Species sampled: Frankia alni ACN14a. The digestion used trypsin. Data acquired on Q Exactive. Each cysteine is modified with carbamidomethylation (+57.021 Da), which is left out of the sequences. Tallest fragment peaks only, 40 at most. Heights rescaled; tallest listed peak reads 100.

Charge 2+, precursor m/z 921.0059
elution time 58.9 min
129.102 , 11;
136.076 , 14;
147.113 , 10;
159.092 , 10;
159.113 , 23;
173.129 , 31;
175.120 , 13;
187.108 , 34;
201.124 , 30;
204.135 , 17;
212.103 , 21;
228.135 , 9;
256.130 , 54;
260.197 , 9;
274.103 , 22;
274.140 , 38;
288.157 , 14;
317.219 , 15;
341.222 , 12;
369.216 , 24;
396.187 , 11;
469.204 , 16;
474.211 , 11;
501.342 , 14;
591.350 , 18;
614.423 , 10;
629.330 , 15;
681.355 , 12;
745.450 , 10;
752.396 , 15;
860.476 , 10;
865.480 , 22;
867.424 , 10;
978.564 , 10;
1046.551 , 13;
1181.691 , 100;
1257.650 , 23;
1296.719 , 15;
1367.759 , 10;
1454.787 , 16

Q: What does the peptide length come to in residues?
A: Residues: 20.

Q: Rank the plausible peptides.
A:
1) SVSISADPGGAADVLALLGK [near certain, 99%]

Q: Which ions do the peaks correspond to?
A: 129.102 y1-H2O | 147.113 y1 | 159.113 a2 | 173.129 internal SI-CO | 187.108 b2 | 201.124 internal SI | 204.135 y2 | 212.103 internal PGG | 256.130 b3-H2O | 274.103 internal SAD | 274.140 b3 | 288.157 internal SIS | 317.219 y3 | 369.216 b4-H2O | 469.204 internal PGGAAD | 501.342 y5 | 591.350 y13(2+) | 614.423 y6 | 1181.691 y13 | 1296.719 y14 | 1367.759 y15 | 1454.787 y16

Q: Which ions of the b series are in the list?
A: b2 and b3.

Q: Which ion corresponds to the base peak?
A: Peak m/z 1181.691 -> y13: the last 13 residues (PGGAADVLALLGK), charge 1+.